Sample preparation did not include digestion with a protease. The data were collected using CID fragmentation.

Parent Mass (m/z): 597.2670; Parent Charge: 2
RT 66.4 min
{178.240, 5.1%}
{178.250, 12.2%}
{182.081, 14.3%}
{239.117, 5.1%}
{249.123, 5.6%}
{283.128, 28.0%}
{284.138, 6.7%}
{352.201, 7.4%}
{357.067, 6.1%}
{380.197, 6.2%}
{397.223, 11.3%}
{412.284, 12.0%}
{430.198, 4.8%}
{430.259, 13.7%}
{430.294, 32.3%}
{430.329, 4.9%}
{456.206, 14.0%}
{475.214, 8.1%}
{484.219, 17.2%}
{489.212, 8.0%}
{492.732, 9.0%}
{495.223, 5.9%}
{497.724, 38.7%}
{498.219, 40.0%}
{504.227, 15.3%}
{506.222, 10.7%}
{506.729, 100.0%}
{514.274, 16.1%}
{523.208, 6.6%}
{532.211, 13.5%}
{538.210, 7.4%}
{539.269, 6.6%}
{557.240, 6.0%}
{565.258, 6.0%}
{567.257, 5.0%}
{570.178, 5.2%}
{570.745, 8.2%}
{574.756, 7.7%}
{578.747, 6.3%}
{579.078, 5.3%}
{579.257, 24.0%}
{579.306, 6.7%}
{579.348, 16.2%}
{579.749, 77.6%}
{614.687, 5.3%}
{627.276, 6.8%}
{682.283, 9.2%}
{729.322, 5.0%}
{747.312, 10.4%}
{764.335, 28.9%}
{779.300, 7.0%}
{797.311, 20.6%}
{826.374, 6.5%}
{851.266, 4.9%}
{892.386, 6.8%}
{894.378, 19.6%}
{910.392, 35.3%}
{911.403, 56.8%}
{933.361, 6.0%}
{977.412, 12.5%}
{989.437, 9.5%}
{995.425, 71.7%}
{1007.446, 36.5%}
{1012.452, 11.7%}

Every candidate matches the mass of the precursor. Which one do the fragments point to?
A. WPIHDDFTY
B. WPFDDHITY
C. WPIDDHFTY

WPIDDHFTY (C). The b and y ion matches total 14 for A, 10 for B and 17 for C.

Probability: 99%
Peaks accounted for: y1 (182.081); y2 (283.128); y3 (430.198); y4 (567.257); y5 (682.283); y6 (797.311); y7 (910.392); y8 (1007.446); y8++ (504.227); b2 (284.138); b3 (397.223); b5 (627.276); b6 (764.335); b7 (911.403); b7++ (456.206); b8 (1012.452); b8++ (506.729); y6-H2O (779.300); y7-H2O (892.386); y8-H2O (989.437); y8-H2O++ (495.223); b8-H2O++ (497.724); FT internal (249.123)